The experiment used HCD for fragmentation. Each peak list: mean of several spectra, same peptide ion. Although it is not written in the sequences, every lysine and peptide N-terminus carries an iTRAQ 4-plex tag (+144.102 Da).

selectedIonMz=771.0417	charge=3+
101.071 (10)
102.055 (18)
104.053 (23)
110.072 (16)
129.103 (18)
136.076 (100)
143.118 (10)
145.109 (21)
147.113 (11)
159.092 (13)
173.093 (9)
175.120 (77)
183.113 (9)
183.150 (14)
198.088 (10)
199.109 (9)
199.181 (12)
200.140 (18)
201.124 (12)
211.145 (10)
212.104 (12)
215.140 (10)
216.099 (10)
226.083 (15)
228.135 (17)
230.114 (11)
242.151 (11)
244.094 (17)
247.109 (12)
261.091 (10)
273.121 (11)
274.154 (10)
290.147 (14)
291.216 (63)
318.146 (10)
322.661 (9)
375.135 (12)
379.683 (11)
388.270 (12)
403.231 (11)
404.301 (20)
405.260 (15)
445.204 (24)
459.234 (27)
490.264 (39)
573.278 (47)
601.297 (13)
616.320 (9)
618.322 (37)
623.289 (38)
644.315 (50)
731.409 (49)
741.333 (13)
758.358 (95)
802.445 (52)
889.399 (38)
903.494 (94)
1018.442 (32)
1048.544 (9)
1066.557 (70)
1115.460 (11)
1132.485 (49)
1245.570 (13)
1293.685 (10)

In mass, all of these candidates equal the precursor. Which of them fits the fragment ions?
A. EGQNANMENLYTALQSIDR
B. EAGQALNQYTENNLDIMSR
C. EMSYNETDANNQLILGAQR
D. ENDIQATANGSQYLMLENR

Chosen: A (EGQNANMENLYTALQSIDR).

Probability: 0.99
What each peak is: 175.12 = y1 +R, 290.15 = y2 +D, 403.23 = y3 +I, 490.26 = y4 +S, 618.32 = y5 +Q, 731.41 = y6 +L, 802.45 = y7 +A, 903.49 = y8 +T, 1066.56 = y9 +Y, 1293.69 = y11 +NL, 274.15 = b1 +E, 459.23 = b3 +GQ, 573.28 = b4 +N, 644.32 = b5 +A, 758.36 = b6 +N, 889.40 = b7 +M, 1018.44 = b8 +E, 1132.49 = b9 +N, 1245.57 = b10 +L, 273.12 = y2-NH3, 601.30 = y5-NH3, 1048.54 = y9-H2O, 741.33 = b6-NH3, 1115.46 = b9-NH3, 616.32 = a5, 173.09 = TA internal, 183.11 = SI-H2O internal, 198.09 = QS-H2O internal, 200.14 = NL-CO internal, 201.12 = SI internal, 216.10 = QS internal, 226.08 = EN-H2O internal, 228.14 = NL internal, 242.15 = LQ internal, 244.09 = EN internal, 261.09 = ME internal, 375.14 = NME internal, 101.07 = imm(Q), 102.06 = imm(E), 104.05 = imm(M), 136.08 = imm(Y), 145.11 = cleaved tag